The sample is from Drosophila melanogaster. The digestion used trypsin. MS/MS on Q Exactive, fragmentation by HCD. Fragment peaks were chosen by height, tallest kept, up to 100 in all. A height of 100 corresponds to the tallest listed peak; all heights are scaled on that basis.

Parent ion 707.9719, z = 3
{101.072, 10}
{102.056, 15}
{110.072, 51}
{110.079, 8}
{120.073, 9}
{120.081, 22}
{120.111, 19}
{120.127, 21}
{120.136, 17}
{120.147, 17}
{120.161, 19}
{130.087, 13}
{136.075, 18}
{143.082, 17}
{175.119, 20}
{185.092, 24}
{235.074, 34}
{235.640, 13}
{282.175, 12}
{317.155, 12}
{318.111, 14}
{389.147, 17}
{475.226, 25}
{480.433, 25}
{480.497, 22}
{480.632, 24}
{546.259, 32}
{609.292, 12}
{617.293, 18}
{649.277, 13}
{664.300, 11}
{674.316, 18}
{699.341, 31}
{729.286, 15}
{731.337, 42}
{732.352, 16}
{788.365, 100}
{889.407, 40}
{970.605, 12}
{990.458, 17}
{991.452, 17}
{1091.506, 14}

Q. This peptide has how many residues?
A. It has 22 residues.

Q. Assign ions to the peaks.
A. y1 (175.119) | y4 (475.226) | y5 (546.259) | y6 (617.293) | y7 (674.316) | y8 (731.337) | y9 (788.365) | y10 (889.407) | y11 (990.458) | y12 (1091.506) | b2 (235.074) | b3-H2O (318.111) | b4-H2O (389.147) | int. AA (143.082) | imm(E) (102.056)

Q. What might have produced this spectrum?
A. M[Oxidation]STASSTM[Oxidation]TTTTTGGGAAGNER - 99%

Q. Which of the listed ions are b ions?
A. b2.